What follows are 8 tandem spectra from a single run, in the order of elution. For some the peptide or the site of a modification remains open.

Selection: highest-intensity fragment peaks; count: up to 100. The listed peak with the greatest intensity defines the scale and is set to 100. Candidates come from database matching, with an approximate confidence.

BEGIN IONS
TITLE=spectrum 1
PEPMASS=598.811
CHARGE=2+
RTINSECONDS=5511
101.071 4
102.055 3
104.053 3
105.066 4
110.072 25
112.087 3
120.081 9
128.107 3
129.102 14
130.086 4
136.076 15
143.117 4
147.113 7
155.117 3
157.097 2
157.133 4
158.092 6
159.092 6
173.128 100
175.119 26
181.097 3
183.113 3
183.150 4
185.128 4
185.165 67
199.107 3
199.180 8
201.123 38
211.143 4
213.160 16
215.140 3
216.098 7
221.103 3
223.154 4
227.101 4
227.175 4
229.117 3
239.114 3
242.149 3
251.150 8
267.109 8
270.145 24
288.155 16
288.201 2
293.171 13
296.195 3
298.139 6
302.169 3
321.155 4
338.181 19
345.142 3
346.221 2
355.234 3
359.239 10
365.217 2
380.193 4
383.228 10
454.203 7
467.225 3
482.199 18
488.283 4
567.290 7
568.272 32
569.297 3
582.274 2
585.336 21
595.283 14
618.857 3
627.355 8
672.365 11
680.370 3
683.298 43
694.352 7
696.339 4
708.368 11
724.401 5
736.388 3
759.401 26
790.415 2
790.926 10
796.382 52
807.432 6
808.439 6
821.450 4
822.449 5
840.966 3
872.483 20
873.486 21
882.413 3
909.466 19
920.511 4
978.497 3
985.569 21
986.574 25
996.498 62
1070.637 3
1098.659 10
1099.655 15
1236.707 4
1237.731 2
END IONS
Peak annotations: imm. E 102.055, imm. R-NH3 112.087, imm. Y 136.076, y1-NH3 158.092, a2 173.128, y1 175.119, b2-H2O 183.113, int. LL-CO 199.180, b2 201.123, int. LL 227.175, int. LD 229.117, b3-H2O 270.145, b3 288.155, y2-NH3 321.155, y2 338.181, b4-H2O 383.228, y3 467.225, y4 568.272, y5 683.298, y6 796.382, y7 909.466, y8-H2O 978.497, y8 996.498
Best match: SLSLLDTEYR
Confidence in the match: almost certain, 99%
Not ruled out: none
Modifications: none; Theoretical neutral mass: 1195.6085 Da; Source protein: Immunoglobulin superfamily member 21 (Igsf21, Q7TNR6); Precursor neutral mass: 1195.607 Da
Probable second peptide in the scan: LVSQEHLLLSSPEALR [z=3] - b2 213.160, y2 288.201, y3 359.239, y4 488.283, y5 585.336, y6 672.365, b6 694.352, y7 759.401, b7 807.432, y8 872.483, y9 985.569

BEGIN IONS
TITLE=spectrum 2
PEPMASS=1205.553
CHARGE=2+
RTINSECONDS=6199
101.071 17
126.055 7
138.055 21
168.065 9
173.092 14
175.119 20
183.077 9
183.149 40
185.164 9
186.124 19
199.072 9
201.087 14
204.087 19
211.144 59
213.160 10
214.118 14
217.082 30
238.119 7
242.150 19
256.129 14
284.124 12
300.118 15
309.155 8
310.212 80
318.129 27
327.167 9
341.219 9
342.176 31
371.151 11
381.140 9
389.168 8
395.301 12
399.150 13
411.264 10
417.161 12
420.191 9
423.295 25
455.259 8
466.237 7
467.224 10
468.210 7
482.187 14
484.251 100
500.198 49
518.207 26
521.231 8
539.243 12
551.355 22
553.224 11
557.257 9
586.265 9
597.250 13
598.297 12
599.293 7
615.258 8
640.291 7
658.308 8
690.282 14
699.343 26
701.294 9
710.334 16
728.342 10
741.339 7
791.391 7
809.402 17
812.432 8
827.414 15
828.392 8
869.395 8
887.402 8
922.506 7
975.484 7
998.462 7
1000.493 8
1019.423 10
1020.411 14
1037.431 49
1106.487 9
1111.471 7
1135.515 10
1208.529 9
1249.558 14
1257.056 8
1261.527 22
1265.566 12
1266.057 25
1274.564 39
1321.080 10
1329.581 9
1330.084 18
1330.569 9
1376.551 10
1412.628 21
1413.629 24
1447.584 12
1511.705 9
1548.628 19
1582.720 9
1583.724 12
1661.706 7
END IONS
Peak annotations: imm. Q 101.071, y1 175.119, a2 186.124, b2 214.118, int. NPP 309.155, int. VQL 341.219, b3 342.176, b4 455.259, y4-H2O 466.237, y4-NH3 467.224, y4 484.251, y5 598.297, b6 699.343, y7 812.432, y8 975.484, b9 998.462, y9 1135.515, y10 1249.558, y11 1412.628, y11 isotope 1413.629, y13 1582.720, y13 isotope 1583.724
Best match: NVQLEDEGIYNC[Carbamidomethyl]YITNPPDR
Confidence in the match: almost certain, 99%
Not ruled out: none
Modifications: carbamidomethylation on C12; Theoretical neutral mass: 2409.0907 Da; Source protein: Sodium channel regulatory subunit beta-2 (Scn2b, Q56A07); Precursor neutral mass: 2409.091 Da
Probable second peptide in the scan: EATDTPIVIQPASATETTQLTADSHPSYHTDGFN [z=3] - b2 201.087, b4 417.161, b5 518.207, y5 553.224, b6 615.258, y6 690.282, b7 728.342, b8 827.414, y9 1037.431, y11 1261.527, y12 1376.551, y13 1447.584, y14 1548.628, y15 1661.706

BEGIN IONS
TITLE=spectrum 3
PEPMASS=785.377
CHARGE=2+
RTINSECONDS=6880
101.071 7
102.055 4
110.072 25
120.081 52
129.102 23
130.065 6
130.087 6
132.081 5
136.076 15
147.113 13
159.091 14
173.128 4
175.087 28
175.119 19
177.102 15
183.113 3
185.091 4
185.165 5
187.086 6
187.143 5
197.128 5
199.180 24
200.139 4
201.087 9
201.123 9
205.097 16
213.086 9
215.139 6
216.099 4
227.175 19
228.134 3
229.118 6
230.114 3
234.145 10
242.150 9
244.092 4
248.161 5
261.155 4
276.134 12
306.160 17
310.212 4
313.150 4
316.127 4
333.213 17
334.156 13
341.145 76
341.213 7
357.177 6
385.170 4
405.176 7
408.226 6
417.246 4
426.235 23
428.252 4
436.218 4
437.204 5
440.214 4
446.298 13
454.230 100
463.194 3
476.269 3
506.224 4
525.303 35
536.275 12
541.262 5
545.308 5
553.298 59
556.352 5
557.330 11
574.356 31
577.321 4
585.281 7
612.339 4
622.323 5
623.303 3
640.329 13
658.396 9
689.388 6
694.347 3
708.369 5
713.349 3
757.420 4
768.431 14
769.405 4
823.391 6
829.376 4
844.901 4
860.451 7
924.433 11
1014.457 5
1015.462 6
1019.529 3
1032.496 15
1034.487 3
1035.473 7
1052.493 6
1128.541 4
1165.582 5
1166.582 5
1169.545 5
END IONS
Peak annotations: imm. Q 101.071, imm. E 102.055, imm. F 120.081, y1-H2O 129.102, y1-NH3 130.087, y1 147.113, a2 177.102, b2-H2O 187.086, b2 205.097, y2 248.161, b3 276.134, b4 405.176, y4 476.269, y5 577.321, y6 708.369, y7 823.391, y8 924.433, y9-H2O 1034.487, y9-NH3 1035.473, y9 1052.493, y10 1165.582, y10 isotope 1166.582
Best match: GFAELQTDMTDLTK
Confidence in the match: almost certain, 99%
Not ruled out: none
Modifications: none; Theoretical neutral mass: 1568.7392 Da; Source protein: Plexin-D1 (Plxnd1, Q3UH93); Precursor neutral mass: 1568.739 Da

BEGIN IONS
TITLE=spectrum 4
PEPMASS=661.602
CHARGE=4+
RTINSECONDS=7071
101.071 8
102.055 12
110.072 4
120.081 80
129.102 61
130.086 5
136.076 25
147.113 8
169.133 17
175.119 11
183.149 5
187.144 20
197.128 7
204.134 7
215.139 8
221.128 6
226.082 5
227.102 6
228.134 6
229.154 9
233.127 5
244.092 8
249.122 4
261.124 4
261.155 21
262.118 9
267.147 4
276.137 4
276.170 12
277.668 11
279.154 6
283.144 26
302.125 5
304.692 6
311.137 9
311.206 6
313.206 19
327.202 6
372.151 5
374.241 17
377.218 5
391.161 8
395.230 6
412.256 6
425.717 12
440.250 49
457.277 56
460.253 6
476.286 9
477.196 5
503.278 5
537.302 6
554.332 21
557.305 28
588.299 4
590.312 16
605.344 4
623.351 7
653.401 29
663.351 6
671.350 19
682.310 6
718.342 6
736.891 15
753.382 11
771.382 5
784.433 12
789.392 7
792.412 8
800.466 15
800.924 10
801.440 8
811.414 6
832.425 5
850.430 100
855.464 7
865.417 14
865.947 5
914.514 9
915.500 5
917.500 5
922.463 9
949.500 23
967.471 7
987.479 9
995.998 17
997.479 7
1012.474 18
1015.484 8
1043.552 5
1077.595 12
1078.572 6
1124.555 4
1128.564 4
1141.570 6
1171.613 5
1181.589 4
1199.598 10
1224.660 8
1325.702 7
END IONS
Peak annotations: imm. Q 101.071, imm. E 102.055, imm. F 120.081, y1-H2O 129.102, y1-NH3 130.086, imm. Y 136.076, y1 147.113, int. PV-CO 169.133, int. TL-CO 187.144, int. PV 197.128, y2 204.134, int. TL 215.139, int. FT-CO 221.128, int. NE-H2O 226.082, int. LN 228.134, int. PY-CO 233.127, int. NE 244.092, int. FT 249.122, int. PY 261.124, y3 261.155, int. FN 262.118, int. FK 276.170, b5++ 277.668, b6++ 327.202, int. NEQ 372.151, y4 374.241, int. TFK 377.218, int. FNE 391.161, y8++ 425.717, b4-NH3 440.250, b4 457.277, int. TFKV 476.286, int. PYSE 477.196, y5 503.278, b5-NH3 537.302, b5 554.332, y6 590.312, b6 653.401, y12++ 663.351, y13++ 736.891, y7 753.382, y14-NH3++ 792.412, b7 800.466, y14++ 800.924, y8-H2O 832.425, y8 850.430, b8 914.514, y16++ 922.463, y9 949.500, y17-NH3++ 987.479, y17++ 995.998, b9 1043.552, y10 1077.595, b10 1171.613, y11 1224.660, y12 1325.702
Best match: KTLNPVFNEQFTFKVPYSELGGK
Confidence in the match: almost certain, 99%
Not ruled out: none
Modifications: none; Theoretical neutral mass: 2642.3744 Da; Source protein: Synaptotagmin-1 (Syt1, P46096); Precursor neutral mass: 2642.379 Da

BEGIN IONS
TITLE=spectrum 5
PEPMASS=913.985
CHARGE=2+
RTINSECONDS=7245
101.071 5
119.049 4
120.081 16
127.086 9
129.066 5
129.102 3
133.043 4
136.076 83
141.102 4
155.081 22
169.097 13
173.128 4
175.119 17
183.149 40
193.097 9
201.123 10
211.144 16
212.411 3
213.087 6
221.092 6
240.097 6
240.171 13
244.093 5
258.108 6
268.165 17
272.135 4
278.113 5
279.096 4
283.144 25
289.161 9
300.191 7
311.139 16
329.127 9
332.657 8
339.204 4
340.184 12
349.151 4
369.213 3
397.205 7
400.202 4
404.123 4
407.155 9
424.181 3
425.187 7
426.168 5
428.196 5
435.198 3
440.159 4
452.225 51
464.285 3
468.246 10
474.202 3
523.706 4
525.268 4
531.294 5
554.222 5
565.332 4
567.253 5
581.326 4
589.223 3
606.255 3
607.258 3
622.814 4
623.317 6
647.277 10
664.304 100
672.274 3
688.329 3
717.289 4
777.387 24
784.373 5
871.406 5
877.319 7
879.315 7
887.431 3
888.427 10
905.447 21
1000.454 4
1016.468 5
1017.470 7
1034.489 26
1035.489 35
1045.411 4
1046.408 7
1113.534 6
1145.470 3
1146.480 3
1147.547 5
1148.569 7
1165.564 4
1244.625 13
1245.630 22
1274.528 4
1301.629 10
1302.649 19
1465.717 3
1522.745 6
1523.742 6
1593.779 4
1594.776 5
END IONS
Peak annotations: y1-H2O 129.102, imm. Y 136.076, a2 173.128, b2 201.123, b3 300.191, y3 425.187, y6 784.373, y7 871.406, y8 1000.454, y9 1113.534
Best match: TVVVTTILESPYVM[Oxidation]MK
Confidence in the match: about even, 45%
Not ruled out: TVVVTTILESPYVMM[Oxidation]K - about even, 40%
Too few site-determining ions to place the modification firmly.
Source protein: Glutamate receptor 2 (Gria2, P23819); Precursor neutral mass: 1825.955 Da
Probable second peptide in the scan: YFYDQC[Carbamidomethyl]PAVAGYGPIEQLPDYNR [z=3] - y1 175.119, y2 289.161, b2 311.139, y3 452.225, b3 474.202, y4 567.253, y5 664.304, b5 717.289, y6 777.387, b6 877.319, y7 905.447, y8 1034.489, b8 1045.411, y10 1244.625

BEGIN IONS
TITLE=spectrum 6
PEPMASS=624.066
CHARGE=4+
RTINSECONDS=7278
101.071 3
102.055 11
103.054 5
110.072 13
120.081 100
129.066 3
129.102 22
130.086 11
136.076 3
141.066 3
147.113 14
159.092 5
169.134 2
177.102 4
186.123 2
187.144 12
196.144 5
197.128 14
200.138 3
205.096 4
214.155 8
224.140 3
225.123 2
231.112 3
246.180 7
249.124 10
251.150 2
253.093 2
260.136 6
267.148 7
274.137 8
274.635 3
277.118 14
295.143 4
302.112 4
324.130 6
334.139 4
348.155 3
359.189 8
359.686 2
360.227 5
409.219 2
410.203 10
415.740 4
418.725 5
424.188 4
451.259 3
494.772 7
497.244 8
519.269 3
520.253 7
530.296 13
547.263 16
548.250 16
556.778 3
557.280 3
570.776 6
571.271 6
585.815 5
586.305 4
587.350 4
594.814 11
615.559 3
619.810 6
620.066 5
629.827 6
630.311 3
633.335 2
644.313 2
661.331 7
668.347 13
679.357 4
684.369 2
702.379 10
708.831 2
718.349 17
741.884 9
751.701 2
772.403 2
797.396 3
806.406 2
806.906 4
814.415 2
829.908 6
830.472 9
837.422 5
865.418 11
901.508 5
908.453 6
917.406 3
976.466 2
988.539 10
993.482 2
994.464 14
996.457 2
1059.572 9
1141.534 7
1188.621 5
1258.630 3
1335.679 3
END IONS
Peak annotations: a1 101.071, imm. E 102.055, imm. H 110.072, imm. F 120.081, y1-H2O 129.102, y1-NH3 130.086, y1 147.113, int. GF-CO 177.102, int. AK 200.138, int. GF 205.096, a2 214.155, b2-H2O 224.140, b2-NH3 225.123, y2 246.180, int. FE-CO 249.124, int. HL 251.150, int. DH 253.093, int. FF-CO 267.148, b5-H2O++ 274.137, int. FE 277.118, int. FF 295.143, int. ADH 324.130, int. GFE 334.139, int. FEA 348.155, b7-H2O++ 359.189, y3 360.227, b4-H2O 410.203, y7++ 415.740, int. FEF 424.188, y8++ 451.259, y9++ 494.772, b9-H2O++ 497.244, y10++ 530.296, b5-H2O 547.263, b5-NH3 548.250, b10-H2O++ 570.776, b10-NH3++ 571.271, y11-H2O++ 585.815, y11-NH3++ 586.305, y5 587.350, y11++ 594.814, parent-NH3++++ 619.810, parent-NH3++++ isotope 620.066, b11-H2O++ 644.313, b6-NH3 661.331, y12++ 668.347, y6-H2O 684.369, y6 702.379, b12-H2O++ 708.831, b7-NH3 718.349, y13++ 741.884, y14-H2O++ 797.396, y14++ 806.406, y14++ isotope 806.906, y7 830.472, b8-NH3 865.418, y8 901.508, y16++ 908.453, y9 988.539, b9-H2O 993.482, b9-NH3 994.464, y10 1059.572, b10-NH3 1141.534, y11 1188.621, y12 1335.679
Best match: QLADHLGFEFFEASAKDNINVK
Confidence in the match: almost certain, 99%
Not ruled out: none
Modifications: none; Theoretical neutral mass: 2492.2336 Da; Source protein: Ras-related protein Rab-3A (Rab3a, P63011); Precursor neutral mass: 2492.235 Da

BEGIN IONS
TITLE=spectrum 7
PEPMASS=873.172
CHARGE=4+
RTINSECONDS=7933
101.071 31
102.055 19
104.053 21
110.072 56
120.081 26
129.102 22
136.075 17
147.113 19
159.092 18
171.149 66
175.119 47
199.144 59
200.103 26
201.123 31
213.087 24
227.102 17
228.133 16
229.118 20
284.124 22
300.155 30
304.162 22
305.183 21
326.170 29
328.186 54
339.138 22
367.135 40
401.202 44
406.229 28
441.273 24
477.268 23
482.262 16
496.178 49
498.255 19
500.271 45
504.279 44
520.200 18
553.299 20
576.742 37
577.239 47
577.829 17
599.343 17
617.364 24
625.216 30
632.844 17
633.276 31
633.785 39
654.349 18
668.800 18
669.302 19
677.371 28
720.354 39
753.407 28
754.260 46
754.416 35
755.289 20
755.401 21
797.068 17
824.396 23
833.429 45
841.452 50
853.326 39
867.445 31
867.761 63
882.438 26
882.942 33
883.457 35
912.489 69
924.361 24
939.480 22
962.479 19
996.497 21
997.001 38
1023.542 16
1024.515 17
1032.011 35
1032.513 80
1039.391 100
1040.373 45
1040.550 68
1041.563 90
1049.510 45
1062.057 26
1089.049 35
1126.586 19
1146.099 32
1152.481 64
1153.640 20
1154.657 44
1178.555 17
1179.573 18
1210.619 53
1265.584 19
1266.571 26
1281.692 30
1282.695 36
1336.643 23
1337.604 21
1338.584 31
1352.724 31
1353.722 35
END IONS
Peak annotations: imm. Q 101.071, imm. E 102.055, imm. M 104.053, y1-H2O 129.102, y1 147.113, b2 201.123, y3 305.183, b4 401.202, y4 406.229, y5 477.268, b5-H2O 482.262, b5 500.271, b6 599.343, y7 720.354, b8-H2O 753.407, y8 833.429, y9 962.479, y10 1049.510, y11 1178.555, y12 1338.584
Best match: VTEAVVATMPEGLTPDLVQEAC[Carbamidomethyl]ESELNEATGTK
Confidence in the match: highly likely, 90%
Not ruled out: none
Modifications: carbamidomethylation on C22; Theoretical neutral mass: 3488.6538 Da; Source protein: Reticulon-4 (Rtn4, Q99P72); Precursor neutral mass: 3488.659 Da

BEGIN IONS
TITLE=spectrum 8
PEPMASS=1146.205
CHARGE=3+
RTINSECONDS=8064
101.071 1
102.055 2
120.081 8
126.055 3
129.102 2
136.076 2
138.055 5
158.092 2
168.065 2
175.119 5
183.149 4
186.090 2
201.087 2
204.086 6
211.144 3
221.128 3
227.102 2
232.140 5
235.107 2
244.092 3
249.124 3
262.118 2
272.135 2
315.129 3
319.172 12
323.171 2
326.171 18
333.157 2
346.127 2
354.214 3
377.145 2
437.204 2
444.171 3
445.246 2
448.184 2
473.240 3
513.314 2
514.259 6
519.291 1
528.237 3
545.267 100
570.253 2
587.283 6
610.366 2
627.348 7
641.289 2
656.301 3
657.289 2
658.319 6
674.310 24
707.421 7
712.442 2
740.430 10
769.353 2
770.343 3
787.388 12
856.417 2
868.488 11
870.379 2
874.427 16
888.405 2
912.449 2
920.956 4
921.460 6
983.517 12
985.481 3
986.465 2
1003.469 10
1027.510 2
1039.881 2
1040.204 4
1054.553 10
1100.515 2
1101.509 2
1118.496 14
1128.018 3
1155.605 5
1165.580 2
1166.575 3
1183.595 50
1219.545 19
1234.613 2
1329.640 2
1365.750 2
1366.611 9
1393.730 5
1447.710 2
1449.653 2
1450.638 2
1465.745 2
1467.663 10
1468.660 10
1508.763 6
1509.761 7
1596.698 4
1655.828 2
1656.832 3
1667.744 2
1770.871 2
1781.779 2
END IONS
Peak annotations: imm. Q 101.071, imm. E 102.055, imm. F 120.081, y1-NH3 158.092, y1 175.119, int. PL-CO 183.149, int. AE 201.087, int. PL 211.144, int. EP 227.102, y2 232.140, int. QD 244.092, b4-NH3++ 249.124, int. FN 262.118, b2 272.135, int. QDA 315.129, y3 319.172, int. PLD 326.171, int. FNA 333.157, int. TDE 346.127, int. DFN 377.145, int. QDAE 444.171, int. DFNA 448.184, int. PLDF 473.240, b4 514.259, y5-NH3 528.237, y5 545.267, int. PLDFN 587.283, b5 627.348, y6-H2O 656.301, y6-NH3 657.289, int. PLDFNA 658.319, y6 674.310, b6 740.430, y7 787.388, y8-H2O 856.417, b7 868.488, y8 874.427, b16-NH3++ 912.449, b16++ 920.956, b16++ isotope 921.460, b8 983.517, b17++ 985.481, y9 1003.469, b9 1054.553, y10 1118.496, a10 1155.605, b10-H2O 1165.580, b10-NH3 1166.575, b10 1183.595, y11 1219.545, y12 1366.611, b12 1393.730, y13-H2O 1449.653, y13-NH3 1450.638, y13 1467.663, y13 isotope 1468.660, b13 1508.763, b13 isotope 1509.761, y14 1596.698, b14 1655.828, b14 isotope 1656.832, y15 1667.744, y16 1781.779
Best match: DRIELLQDAEPLDFNAETFTDESLEPESGR
Confidence in the match: almost certain, 99%
Not ruled out: none
Modifications: none; Theoretical neutral mass: 3435.5954 Da; Source protein: G-protein coupled receptor-associated protein LMBRD2 (Lmbrd2, Q8C561); Precursor neutral mass: 3435.593 Da

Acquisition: Sample from Mus musculus. Label-free quantitative proteomics of integral membrane fractions from brain and other organs of adult wild-type mice, used to compare the abundance of calcium transport systems (PMCA, NCX, SERCA) across tissues. There is one run per tissue. Digestion was done with trypsin.